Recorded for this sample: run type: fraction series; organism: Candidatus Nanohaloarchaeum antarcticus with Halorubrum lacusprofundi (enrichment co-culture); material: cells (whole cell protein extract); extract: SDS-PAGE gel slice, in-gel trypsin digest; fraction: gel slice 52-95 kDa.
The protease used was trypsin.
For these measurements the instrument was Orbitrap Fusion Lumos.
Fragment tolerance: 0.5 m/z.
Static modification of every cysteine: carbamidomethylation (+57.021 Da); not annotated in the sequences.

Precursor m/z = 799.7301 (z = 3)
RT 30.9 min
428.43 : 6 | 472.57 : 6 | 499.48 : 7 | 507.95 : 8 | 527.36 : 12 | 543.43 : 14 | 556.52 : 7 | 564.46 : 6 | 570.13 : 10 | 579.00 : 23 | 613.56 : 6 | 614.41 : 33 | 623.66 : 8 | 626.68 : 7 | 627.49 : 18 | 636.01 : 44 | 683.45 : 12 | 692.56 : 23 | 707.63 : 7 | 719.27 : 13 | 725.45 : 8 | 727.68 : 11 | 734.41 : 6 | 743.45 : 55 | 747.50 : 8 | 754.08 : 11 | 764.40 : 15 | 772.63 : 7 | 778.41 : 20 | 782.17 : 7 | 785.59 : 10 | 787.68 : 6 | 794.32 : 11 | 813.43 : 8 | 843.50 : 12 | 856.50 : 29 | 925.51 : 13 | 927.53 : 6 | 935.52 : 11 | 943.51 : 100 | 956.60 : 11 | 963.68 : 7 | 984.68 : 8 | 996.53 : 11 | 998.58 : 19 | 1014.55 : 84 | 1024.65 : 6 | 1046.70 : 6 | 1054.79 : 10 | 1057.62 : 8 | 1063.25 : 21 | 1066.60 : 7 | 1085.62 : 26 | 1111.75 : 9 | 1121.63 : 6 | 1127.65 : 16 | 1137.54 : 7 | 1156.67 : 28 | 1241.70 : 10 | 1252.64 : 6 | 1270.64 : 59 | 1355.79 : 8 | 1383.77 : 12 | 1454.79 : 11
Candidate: TGNPTRTDLEANLASLESGSHAR (confidence 0.99)
Modifications: none | Precursor mass error: +0.2 ppm | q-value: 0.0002 | Measured neutral mass: 2396.168 Da | Residues whose order the peaks leave open: T1-G2, P4-R6, T7-D8, G19-R23
Annotation: y10 2+ 507.95, y5 527.36, b10 2+ 543.43, y11 2+ 564.46, b11 2+ 579.00, y6 614.41, b6 627.49, b12 2+ 636.01, b13-H2O 2+ 683.45, b13 2+ 692.56, y7-H2O 725.45, y7 743.45, y21 3+ 747.50, b8 843.50, y8 856.50, y9-H2O 925.51, y9 943.51, b9 956.60, y10-H2O 996.53, y10 1014.55, a10 1057.62, y20 2+ 1063.25, b10 1085.62, y11 1127.65, b11 1156.67, y12 1241.70, b12-H2O 1252.64, b12 1270.64, b13 1383.77, b14 1454.79